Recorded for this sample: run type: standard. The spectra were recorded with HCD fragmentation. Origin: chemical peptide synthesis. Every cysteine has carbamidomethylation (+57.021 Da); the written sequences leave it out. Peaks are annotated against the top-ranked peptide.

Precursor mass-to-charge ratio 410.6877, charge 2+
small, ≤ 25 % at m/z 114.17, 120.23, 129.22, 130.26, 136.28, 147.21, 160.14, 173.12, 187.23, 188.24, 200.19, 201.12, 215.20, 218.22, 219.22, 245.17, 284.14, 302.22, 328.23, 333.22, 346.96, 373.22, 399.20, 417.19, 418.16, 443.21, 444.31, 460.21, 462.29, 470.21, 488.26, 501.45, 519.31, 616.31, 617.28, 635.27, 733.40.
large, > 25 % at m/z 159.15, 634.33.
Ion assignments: none made
Call: SVDGEDAK
Confidence: 60%
Neutral mass: 819.361 Da